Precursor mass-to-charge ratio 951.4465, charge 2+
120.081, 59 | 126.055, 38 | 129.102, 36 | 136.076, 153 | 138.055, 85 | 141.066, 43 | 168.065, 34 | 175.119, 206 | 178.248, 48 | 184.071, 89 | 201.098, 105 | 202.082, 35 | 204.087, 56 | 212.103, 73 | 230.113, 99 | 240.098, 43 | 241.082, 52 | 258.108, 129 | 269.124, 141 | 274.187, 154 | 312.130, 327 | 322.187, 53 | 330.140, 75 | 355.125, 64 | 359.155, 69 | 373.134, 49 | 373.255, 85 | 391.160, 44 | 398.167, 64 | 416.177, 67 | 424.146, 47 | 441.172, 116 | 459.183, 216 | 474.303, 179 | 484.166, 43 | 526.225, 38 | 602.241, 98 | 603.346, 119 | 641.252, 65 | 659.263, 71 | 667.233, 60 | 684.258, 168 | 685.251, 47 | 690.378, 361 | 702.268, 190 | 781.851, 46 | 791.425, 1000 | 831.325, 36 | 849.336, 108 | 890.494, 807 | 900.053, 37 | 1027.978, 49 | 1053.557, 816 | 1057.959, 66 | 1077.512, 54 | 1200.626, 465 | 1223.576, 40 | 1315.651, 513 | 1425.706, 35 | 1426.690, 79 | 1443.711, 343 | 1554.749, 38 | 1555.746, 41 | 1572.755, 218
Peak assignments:
imm. F 120.08
imm. Y 136.08
y1 175.12
b2-H2O 184.07
b2 202.08
int TQ-H2O 212.10
int TQ 230.11
int QE-H2O 240.10
int QE 258.11
y2 274.19
b3-H2O 312.13
b3 330.14
int EQD-H2O 355.13
int TQE 359.16
int EQD 373.13
y3 373.26
int QDF 391.16
b4-H2O 441.17
b4 459.18
y4 474.30
y5 603.35
b6-H2O 684.26
y6 690.38
b6 702.27
y7 791.43
b7-H2O 831.33
b7 849.34
y8 890.49
y9 1053.56
y10 1200.63
y11 1315.65
y12-H2O 1425.71
y12-NH3 1426.69
y12 1443.71
y13-H2O 1554.75
y13-H2O+i 1555.75
y13 1572.76
Sequence: (+43.01)-GTQEQDFYVTSETVVR (70%)
Precursor neutral mass: 1900.878 Da

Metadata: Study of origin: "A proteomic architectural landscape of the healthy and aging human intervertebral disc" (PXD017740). The specimen is from Homo sapiens. Sample details: material: intervertebral disc; extract: 4M guanidine hydrochloride extract, tryptic peptides; fraction: high pH reversed-phase fraction 2. Proteins were digested with trypsin. Acquisition: HCD on Orbitrap Fusion Lumos.